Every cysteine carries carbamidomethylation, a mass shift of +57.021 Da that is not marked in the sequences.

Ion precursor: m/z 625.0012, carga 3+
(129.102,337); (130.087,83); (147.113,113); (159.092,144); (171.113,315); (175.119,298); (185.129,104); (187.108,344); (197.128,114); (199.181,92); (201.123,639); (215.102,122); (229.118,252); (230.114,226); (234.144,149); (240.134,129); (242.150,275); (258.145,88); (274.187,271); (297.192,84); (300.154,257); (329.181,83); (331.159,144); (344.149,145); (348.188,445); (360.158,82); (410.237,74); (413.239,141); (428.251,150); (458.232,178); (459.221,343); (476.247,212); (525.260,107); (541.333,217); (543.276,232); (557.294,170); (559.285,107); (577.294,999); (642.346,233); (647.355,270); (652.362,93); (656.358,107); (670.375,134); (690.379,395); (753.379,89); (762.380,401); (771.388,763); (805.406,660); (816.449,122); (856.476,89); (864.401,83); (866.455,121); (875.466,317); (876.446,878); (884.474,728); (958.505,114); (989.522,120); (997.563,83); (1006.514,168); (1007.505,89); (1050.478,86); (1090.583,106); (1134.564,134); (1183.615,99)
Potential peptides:
* DVEKAVEILADITQNSK (near certain, 99%)
PTMs: none | Chemical formula: C80H137N21O30 | Precursor error: -1.2 ppm | Measured neutral mass: 1871.982 Da | Residues whose order the peaks leave open: D1-V2, K4-A5
Ion assignments: {"129.10": "y1-H2O", "130.09": "y1-NH3", "147.11": "y1", "171.11": "internal AV", "185.13": "internal LA", "187.11": "a2", "201.12": "internal VE-CO", "215.10": "b2", "229.12": "internal VE", "230.11": "y4-NH3^2", "234.14": "y2", "240.13": "internal EK-H2O", "258.15": "internal EK", "300.15": "internal AVE", "329.18": "internal EKA", "331.16": "y3-NH3", "344.15": "b3", "348.19": "y3", "413.24": "internal AVEI", "428.25": "internal VEKA", "458.23": "y4-H2O", "459.22": "y4-NH3", "476.25": "y4", "543.28": "b5", "559.29": "y5-H2O", "577.29": "y5", "642.35": "b6", "690.38": "y6", "753.38": "b7-H2O", "771.39": "b7", "805.41": "y7", "856.48": "a8", "866.46": "b8-H2O", "876.45": "y8", "884.47": "b8", "989.52": "y9", "997.56": "b9", "1183.62": "b11"}

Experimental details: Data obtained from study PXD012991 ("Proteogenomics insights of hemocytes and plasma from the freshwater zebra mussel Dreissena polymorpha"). Sample origin: Dreissena polymorpha. Peptides were produced with trypsin as the protease. The instrument was Q Exactive.